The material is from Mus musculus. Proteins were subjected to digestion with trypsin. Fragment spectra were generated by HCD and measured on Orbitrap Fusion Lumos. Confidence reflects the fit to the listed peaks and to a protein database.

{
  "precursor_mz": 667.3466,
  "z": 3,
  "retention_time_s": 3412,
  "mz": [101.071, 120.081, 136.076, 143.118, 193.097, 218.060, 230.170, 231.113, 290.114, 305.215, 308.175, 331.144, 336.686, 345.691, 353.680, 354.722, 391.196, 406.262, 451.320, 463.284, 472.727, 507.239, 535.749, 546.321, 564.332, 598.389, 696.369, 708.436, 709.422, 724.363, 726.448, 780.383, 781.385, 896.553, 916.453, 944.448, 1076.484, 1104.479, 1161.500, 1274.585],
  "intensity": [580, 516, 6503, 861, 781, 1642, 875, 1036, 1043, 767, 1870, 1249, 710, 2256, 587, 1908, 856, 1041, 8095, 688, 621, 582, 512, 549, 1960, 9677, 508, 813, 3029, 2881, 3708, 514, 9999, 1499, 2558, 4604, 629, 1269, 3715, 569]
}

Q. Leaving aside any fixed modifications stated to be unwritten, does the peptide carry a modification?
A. Yes. The peptide carries the following: a TMTpro tag on the N-terminus, carbamidomethylation on C4, carbamidomethylation on C7 and a TMTpro tag on K12.

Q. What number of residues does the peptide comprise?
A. 12 residues.

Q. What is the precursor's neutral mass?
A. The neutral mass is 1999.018 Da, from (m/z − 1.00728) × 3.

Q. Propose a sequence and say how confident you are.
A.
1) [TMTpro]-TGTC[Carbamidomethyl]GYC[Carbamidomethyl]GLQFK[TMTpro] 99%

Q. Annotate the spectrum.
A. {"101.071": "immonium Q", "120.081": "immonium F", "136.076": "immonium Y", "218.060": "internal-C[Carbamidomethyl]G", "305.215": "cleaved tag", "331.144": "internal-C[Carbamidomethyl]GL", "406.262": "b1", "451.320": "y1", "463.284": "b2", "546.321": "b3-H2O", "564.332": "b3", "598.389": "y2", "696.369": "a4", "708.436": "y3-H2O", "709.422": "y3-NH3", "724.363": "b4", "726.448": "y3", "781.385": "b5", "896.553": "y5", "916.453": "a6", "944.448": "b6", "1076.484": "a7", "1104.479": "b7", "1161.500": "b8", "1274.585": "b9"}